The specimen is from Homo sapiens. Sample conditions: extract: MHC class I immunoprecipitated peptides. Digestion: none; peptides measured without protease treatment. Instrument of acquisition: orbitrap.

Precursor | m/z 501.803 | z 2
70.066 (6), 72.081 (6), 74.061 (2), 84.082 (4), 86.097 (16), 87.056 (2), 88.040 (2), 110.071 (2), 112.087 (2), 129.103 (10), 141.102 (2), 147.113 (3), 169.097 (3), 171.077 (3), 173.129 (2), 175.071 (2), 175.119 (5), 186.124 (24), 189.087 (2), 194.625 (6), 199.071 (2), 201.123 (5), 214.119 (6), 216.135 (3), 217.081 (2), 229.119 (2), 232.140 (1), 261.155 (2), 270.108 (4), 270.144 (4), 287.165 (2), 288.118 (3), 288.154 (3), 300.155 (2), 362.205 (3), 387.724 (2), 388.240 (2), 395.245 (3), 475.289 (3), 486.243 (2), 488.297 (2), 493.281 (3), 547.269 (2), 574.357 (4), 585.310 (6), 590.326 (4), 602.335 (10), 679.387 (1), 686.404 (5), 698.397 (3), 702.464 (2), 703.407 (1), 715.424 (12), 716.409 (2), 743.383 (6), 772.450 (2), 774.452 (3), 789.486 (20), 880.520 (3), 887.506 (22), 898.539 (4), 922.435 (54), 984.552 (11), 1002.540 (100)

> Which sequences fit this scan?
NVSKVLTNK (very strong)

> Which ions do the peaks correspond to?
72.081 = Imm-V, 74.061 = Imm-T, 84.082 = Imm-K-NH3, 86.097 = Imm-L/I, 87.056 = a1, 129.103 = y1-H2O, 147.113 = y1, 186.124 = a2, 214.119 = b2, 261.155 = y2, 362.205 = y3, 395.245 = y7 2+, 475.289 = y4, 574.357 = y5, 772.450 = y7-NH3, 789.486 = y7

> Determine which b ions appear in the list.
b2.

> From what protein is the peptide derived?
Teashirt homolog 1 (TSHZ1, Q6ZSZ6), residues 1013 to 1021.